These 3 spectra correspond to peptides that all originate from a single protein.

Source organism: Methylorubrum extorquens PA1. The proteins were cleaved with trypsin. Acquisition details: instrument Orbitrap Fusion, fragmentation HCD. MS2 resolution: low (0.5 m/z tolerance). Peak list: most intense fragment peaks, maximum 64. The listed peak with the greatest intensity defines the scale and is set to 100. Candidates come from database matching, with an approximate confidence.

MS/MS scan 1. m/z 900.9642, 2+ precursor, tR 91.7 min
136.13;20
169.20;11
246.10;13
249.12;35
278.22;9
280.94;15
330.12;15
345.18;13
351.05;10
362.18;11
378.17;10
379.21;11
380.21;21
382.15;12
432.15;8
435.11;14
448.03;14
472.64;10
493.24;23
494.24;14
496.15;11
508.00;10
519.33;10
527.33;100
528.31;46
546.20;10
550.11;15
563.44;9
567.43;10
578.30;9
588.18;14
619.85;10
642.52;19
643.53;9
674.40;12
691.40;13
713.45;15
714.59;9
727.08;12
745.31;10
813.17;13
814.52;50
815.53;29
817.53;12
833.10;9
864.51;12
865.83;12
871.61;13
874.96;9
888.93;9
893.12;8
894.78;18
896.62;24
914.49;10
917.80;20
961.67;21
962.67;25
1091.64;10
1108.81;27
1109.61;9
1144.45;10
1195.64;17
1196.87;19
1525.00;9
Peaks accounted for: [(246.10, "y2 +AR"), (527.33, "y5 +PAI"), (642.52, "y6 +D"), (713.45, "y7 +A"), (814.52, "y8 +T"), (961.67, "y9 +F"), (1108.81, "y10 +F"), (1195.64, "y11 +S"), (1525.00, "y14 +TDL"), (378.17, "b3 +IYT"), (493.24, "b4 +D"), (1091.64, "y10-NH3"), (249.12, "a2"), (578.30, "a5"), (136.13, "imm Y"), (528.31, "y5 isotope"), (643.53, "y6 isotope"), (714.59, "y7 isotope"), (815.53, "y8 isotope"), (1109.61, "y10 isotope")]
Plausible peptides:
1. IYTDLSFFTADPAIAR (prob. 0.99)

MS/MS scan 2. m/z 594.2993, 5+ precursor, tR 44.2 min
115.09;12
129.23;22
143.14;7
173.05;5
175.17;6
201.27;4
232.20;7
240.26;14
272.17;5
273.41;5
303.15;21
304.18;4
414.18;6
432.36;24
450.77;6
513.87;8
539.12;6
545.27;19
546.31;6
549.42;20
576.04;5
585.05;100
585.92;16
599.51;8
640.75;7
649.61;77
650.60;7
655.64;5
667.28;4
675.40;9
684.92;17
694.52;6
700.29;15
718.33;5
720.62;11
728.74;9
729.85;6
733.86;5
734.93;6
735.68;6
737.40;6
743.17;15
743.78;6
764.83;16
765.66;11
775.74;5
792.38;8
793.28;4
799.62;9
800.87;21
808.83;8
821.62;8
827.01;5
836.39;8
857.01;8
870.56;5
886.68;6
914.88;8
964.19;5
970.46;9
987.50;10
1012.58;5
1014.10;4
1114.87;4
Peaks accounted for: [(175.17, "y1 +R"), (232.20, "y2 +G"), (303.15, "y3 +A"), (432.36, "y4 +E"), (545.27, "y5 +L"), (870.56, "y8 +EPV"), (513.87, "y9++ +R"), (549.42, "y10++ +A"), (585.05, "y11++ +A"), (649.61, "y12++ +E"), (720.62, "y14++ +AA"), (821.62, "y16++ +SD"), (728.74, "y21+++"), (143.14, "b2 +AA"), (272.17, "b3 +E"), (970.46, "b10"), (599.51, "b12++ +KV"), (764.83, "b15++ +ESD"), (800.87, "b16++ +A"), (836.39, "b17++ +A"), (700.29, "b21+++"), (743.17, "b22+++ +E"), (414.18, "y4-H2O"), (115.09, "a2"), (546.31, "y5 isotope")]
Plausible peptides:
1. AAEKPSEADAKVESDAAEAAREPVLEAGR (prob. 0.99)

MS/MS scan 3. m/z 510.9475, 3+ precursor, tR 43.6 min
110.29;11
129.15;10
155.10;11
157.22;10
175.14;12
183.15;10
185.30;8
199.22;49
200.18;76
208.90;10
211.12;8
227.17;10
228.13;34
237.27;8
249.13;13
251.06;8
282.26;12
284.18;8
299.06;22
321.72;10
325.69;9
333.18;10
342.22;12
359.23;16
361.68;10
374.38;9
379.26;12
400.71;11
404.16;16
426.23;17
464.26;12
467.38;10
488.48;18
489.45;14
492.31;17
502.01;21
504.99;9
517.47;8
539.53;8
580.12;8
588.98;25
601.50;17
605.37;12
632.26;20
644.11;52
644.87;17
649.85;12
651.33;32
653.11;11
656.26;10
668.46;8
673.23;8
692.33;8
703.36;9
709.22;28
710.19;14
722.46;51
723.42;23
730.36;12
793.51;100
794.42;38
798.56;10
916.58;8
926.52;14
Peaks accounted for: [(426.23, "y4"), (539.53, "y5 +I"), (668.46, "y6 +E"), (926.52, "y8 +EE"), (653.11, "y11++ +QHI"), (227.17, "b2 +LL"), (492.31, "b4 +QH"), (605.37, "b5 +I"), (129.15, "y1-H2O"), (200.18, "y2-H2O"), (199.22, "a2"), (588.98, "y10++ or b10++")]
Plausible peptides:
1. LLQHIEEEIAHAK (prob. 0.99)

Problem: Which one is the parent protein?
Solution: Polyphosphate kinase (ppk, A0A1S1P539).

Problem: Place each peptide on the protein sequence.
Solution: AAEKPSEADAKVESDAAEAAREPVLEAGR (50-78), IYTDLSFFTADPAIAR (543-558), LLQHIEEEIAHAK (590-602).

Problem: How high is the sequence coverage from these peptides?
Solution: Coverage = 58/788 residues = 7%.